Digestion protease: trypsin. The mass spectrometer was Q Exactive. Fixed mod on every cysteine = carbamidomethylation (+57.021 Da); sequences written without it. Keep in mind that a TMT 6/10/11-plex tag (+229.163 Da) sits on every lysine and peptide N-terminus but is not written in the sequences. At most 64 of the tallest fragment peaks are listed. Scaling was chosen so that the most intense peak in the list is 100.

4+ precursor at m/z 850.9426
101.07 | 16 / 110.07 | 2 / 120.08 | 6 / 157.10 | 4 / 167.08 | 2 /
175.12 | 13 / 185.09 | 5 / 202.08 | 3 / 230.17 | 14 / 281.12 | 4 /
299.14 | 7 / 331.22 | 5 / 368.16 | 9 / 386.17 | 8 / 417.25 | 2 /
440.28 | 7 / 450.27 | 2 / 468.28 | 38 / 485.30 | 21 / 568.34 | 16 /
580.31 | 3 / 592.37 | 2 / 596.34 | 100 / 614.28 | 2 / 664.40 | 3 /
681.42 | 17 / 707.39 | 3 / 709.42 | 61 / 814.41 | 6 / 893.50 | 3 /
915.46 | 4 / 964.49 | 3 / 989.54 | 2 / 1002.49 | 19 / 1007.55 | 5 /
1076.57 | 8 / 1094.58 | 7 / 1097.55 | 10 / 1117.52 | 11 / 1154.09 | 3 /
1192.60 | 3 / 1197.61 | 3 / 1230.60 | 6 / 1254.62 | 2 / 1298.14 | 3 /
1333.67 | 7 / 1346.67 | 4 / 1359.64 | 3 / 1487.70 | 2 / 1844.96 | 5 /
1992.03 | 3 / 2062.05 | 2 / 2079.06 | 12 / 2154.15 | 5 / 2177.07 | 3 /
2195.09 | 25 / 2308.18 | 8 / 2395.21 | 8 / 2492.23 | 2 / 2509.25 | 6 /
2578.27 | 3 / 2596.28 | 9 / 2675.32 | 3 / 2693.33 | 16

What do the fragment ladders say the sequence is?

With a charge of 4+, the precursor at m/z 850.9426 amounts to 3399.741 Da as a neutral molecule.

Starting from water plus a proton (19.018), the y series reads from the C-terminus:
y1 175.12: +156.10 = R
y3 417.25: +242.13 = a gap, perhaps E + L/I
y4 580.31: +163.06 = Y
y6 814.41: +234.10 = a gap, perhaps A + Y, or F + S, or H + P
y7 915.46: +101.05 = T
y8 1002.49: +87.03 = S
y9 1117.52: +115.03 = D
y10 1230.60: +113.08 = L/I
y11 1359.64: +129.04 = E
y12 1487.70: +128.06 = Q
y13 1844.96: +357.26 = K(+229.16)
y14 1992.03: +147.07 = F
y15 2079.06: +87.03 = S
Gap from the last y ion to MH+: 1321.69 = residues left unassigned

Reading from the N-terminal end, the b series starts at a proton (1.007):
b1 331.22: +330.21 = T with the terminal +229.16
b2 468.28: +137.06 = H
b3 596.34: +128.06 = Q
b4 709.42: +113.08 = L/I
b6 893.50: +184.08 = a gap, perhaps P + S
b7 1007.55: +114.05 = N
b8 1094.58: +87.03 = S

The complement of y 2079.06 lies 228.12 from b 1094.58: a gap, perhaps D + L/I, or E + V

Partial sequence: THQL{184.08}NS{228.12}SFKQELDST{234.10}Y{242.13}R. Any L could be I.

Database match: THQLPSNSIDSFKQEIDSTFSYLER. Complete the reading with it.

Gap 184.08 -> PS (184.085)
Gap 228.12 -> ID (228.111)
Gap 234.10 -> FS (234.100)
Gap 242.13 -> LE (242.127)
Peptide mass: 3399.735 Da (calculated).

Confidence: 99%
Assigned peaks:
mz,ion
596.34,b3
709.42,b4
468.28,b2
1002.49,y8
681.42,a4
101.07,Q immonium
568.34,a3
230.17,intact tag
175.12,y1
2079.06,y15
1117.52,y9
1097.55,y16^2
1076.57,b8-18
386.17,int. PSNS
440.28,a2
1094.58,b8
299.14,int. PSN
1230.60,y10
814.41,y6
120.08,F immonium
185.09,int. PS
331.22,b1
1844.96,y13
1007.55,b7
157.10,int. PS-28
281.12,int. PSN-18
1346.67,y21^2
915.46,y7
2675.32,y21-17
707.39,int. DSFK
1154.09,y17^2
2177.07,y16-17
1197.61,y18^2
1359.64,y11
580.31,y4
893.50,b6
202.08,int. SN
1298.14,y20^2
1992.03,y14
2578.27,y20-17
1487.70,y12
2062.05,y15-17
614.28,int. PSNSID
417.25,y3
450.27,b2-18
592.37,int. SFK
989.54,b7-18
167.08,int. PS-18
110.07,H immonium
1254.62,y19^2